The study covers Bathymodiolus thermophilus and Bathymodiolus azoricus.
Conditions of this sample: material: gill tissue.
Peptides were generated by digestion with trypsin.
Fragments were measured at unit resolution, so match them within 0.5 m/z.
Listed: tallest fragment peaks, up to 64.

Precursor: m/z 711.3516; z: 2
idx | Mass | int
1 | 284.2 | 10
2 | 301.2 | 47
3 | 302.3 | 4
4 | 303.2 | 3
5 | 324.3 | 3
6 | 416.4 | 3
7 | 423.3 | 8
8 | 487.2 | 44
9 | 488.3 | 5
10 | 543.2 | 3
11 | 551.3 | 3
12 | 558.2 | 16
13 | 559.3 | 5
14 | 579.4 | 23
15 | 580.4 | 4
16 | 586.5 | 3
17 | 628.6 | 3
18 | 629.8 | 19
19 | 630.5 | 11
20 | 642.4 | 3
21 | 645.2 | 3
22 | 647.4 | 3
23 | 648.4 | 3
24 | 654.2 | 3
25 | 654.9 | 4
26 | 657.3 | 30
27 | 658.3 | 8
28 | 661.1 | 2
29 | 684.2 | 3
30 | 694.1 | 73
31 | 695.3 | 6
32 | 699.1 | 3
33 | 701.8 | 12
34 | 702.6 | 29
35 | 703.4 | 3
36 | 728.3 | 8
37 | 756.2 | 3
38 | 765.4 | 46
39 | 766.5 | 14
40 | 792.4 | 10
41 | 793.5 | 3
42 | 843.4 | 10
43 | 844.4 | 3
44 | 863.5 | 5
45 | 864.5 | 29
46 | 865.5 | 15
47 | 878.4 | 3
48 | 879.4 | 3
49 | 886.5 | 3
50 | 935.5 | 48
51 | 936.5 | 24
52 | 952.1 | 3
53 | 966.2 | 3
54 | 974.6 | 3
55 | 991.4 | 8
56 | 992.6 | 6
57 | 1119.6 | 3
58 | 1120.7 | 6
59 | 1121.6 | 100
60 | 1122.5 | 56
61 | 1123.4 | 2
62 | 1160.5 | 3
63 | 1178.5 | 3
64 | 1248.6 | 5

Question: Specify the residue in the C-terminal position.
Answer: It is arginine (R).

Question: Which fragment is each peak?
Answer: 301.2 b2, 416.4 y3, 487.2 b3, 488.3 b3 isotope, 558.2 b4, 559.3 b4 isotope, 579.4 y4, 580.4 y4 isotope, 629.8 y10++, 657.3 b5, 658.3 b5 isotope, 702.6 prec-H2O++, 728.3 b6, 765.4 y6, 766.5 y6 isotope, 843.4 b7, 844.4 b7 isotope, 864.5 y7, 865.5 y7 isotope, 935.5 y8, 936.5 y8 isotope, 1119.6 b9, 1121.6 y9, 1122.5 y9 isotope

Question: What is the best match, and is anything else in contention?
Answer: YHWAVADYLQR
Match confidence: 99%

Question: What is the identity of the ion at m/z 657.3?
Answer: The ion observed at m/z 657.3 is b5. It represents the first 5 residues (YHWAV), charge 1+.

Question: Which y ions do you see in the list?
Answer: y3, y4, y6, y7, y8, y9 and y10.